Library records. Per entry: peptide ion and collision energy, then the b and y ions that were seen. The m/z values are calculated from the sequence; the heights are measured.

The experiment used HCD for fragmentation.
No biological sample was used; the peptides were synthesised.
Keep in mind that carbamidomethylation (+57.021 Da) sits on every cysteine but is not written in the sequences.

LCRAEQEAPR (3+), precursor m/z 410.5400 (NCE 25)
136.59  10 = y2 2+
175.12  35 = y1
251.13  16 = b4 2+
272.17  130 = y2
274.12  20 = b2
300.66  19 = y5 2+
315.66  85 = b5 2+
343.21  164 = y3
379.68  73 = b6 2+
430.22  37 = b3
444.21  51 = b7 2+
472.25  257 = y4
478.75  192 = y8 2+
501.26  28 = b4
558.76  999 = y9 2+
600.31  91 = y5
630.30  115 = b5
729.35  16 = y6
758.36  34 = b6
800.39  16 = y7
887.40  15 = b7

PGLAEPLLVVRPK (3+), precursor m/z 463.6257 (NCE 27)
147.11  207 = y1
155.08  251 = b2
268.17  154 = b3
299.71  168 = y5 2+
356.25  218 = y6 2+
461.32  155 = y8 2+
468.25  886 = b5
499.34  687 = y4
565.30  196 = b6
598.40  999 = y5
646.41  140 = y12 2+
678.38  659 = b7
711.49  708 = y6
791.47  189 = b8

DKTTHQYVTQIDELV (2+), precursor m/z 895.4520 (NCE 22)
118.09  11 = y1
231.17  87 = y2
244.13  14 = b2
360.21  29 = y3
475.24  48 = y4
583.28  57 = b5
588.32  38 = y5
601.79  76 = b10 2+
658.34  144 = b11 2+
711.34  64 = b6
715.85  245 = b12 2+
780.37  923 = b13 2+
817.43  95 = y7
836.91  999 = b14 2+
874.41  71 = b7
916.50  18 = y8
973.47  194 = b8
1074.52  60 = b9
1079.56  18 = y9
1202.58  85 = b10
1207.62  14 = y10
1315.66  95 = b11
1430.69  45 = b12
1559.73  24 = b13

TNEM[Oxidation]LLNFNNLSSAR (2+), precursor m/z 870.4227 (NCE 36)
175.12  230 = y1
216.10  396 = b2
246.16  78 = y2
333.19  136 = y3
345.14  434 = b3
420.22  309 = y4
492.18  199 = b4
533.30  138 = y5
605.26  76 = b5
647.35  173 = y6
718.34  20 = b6
761.39  384 = y7
908.46  471 = y8
1022.50  999 = y9
1135.59  662 = y10
1248.67  320 = y11
1395.70  15 = y12

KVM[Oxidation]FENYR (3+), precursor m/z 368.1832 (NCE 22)
169.59  6 = y2 2+
175.12  131 = y1
188.11  123 = b3 2+
226.62  27 = y3 2+
228.17  73 = b2
326.16  23 = b5 2+
338.18  348 = y2
364.67  48 = y5 2+
375.21  500 = b3
452.23  999 = y3
522.27  465 = b4
581.27  123 = y4
651.32  66 = b5
728.34  30 = y5
765.36  8 = b6

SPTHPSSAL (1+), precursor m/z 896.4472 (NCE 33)
185.09  116 = b2
203.14  33 = y2
290.17  38 = y3
423.20  999 = b4
474.26  596 = y5
520.25  79 = b5
607.28  99 = b6
611.31  251 = y6
694.32  133 = b7
712.36  79 = y7
765.35  163 = b8
809.42  76 = y8

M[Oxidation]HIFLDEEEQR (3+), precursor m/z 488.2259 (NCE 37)
175.12  644 = y1
285.10  807 = b2
303.18  594 = y2
398.19  999 = b3
432.22  517 = y3
545.25  517 = b4
561.26  510 = y4
658.34  82 = b5
690.31  284 = y5
773.37  99 = b6
805.33  268 = y6